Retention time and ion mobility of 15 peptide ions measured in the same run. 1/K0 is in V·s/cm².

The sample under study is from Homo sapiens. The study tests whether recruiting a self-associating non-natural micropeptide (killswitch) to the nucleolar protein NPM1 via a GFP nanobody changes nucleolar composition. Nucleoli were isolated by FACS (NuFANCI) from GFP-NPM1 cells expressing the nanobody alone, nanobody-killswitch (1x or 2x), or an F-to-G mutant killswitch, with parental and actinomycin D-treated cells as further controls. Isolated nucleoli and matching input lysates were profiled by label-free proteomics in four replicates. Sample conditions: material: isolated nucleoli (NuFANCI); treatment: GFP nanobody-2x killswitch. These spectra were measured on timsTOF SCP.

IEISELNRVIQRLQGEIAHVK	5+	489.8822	55.3	0.781
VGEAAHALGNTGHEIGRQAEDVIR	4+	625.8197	29.7	0.905
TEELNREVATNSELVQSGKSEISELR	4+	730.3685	36.4	0.942
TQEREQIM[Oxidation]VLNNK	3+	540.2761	19.4	0.790
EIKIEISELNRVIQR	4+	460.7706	42.0	0.777
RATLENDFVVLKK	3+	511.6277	30.4	0.803
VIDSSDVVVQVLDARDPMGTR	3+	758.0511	47.4	1.002
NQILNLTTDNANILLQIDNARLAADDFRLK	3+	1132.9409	57.9	1.162
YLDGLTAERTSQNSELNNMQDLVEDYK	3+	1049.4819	45.3	1.047
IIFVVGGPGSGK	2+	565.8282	36.8	0.876
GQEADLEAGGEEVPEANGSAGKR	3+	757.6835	21.1	0.969
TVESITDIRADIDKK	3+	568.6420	30.7	0.825
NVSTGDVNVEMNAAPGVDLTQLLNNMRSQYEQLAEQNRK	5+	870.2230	61.3	1.046
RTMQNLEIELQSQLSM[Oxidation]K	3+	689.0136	40.4	0.919
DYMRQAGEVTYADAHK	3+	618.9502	21.7	0.882